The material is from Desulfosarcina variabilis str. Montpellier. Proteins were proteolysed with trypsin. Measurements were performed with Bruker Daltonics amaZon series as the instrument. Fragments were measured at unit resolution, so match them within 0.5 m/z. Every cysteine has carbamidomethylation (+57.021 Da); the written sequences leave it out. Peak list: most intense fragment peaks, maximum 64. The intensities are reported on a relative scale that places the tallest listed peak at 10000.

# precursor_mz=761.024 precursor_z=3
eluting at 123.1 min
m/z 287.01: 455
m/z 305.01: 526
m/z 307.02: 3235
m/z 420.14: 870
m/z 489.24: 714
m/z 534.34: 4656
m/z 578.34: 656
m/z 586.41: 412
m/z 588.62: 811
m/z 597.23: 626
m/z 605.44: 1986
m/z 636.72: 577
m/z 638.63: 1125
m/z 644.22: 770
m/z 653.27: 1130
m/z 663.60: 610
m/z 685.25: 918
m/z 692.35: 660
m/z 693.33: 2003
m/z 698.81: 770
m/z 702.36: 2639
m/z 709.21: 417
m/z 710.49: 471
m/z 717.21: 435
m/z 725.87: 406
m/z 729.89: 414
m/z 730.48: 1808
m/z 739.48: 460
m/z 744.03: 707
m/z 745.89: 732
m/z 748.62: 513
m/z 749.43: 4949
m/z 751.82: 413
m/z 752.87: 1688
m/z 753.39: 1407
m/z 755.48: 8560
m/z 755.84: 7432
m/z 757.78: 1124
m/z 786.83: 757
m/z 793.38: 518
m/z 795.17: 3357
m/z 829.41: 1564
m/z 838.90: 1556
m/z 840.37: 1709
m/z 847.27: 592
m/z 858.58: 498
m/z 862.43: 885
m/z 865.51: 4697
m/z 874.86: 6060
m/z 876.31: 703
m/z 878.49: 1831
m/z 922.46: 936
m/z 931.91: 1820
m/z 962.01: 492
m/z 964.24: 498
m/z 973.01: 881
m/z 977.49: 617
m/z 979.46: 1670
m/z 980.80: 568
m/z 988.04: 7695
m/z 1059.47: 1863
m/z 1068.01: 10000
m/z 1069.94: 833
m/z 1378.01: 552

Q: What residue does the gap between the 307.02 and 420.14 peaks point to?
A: Gap: 113.12 | Match: leucine or isoleucine (L/I) | Residue mass: 113.08

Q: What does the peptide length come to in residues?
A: 19 amino acid residues.

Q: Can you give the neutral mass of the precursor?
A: Neutral mass = 3 × (m/z − 1.00728) = 2280.050 Da.

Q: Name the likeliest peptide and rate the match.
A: IYRDTPTYYMVEGSANICK
Estimated confidence: 0.99

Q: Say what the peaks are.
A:
b18 2+: 1068.01
b17 2+: 988.04
b15 2+: 874.86
y7: 749.43
b15-H2O 2+: 865.51
y4: 534.34
b13 2+: 795.17
y2: 307.02
b11 2+: 702.36
b11-H2O 2+: 693.33
y5: 605.44
b18-H2O 2+ or b18-NH3 2+: 1059.47
y8: 878.49
b16 2+: 931.91
b17-H2O 2+ or b17-NH3 2+: 979.46
b7-H2O: 829.41
b14 2+: 838.90
b10 2+: 653.27
b16-H2O 2+: 922.46
y3: 420.14
y9 2+: 489.24
y6: 692.35
b9-H2O 2+: 578.34
y9: 977.49
y15-H2O 2+: 858.58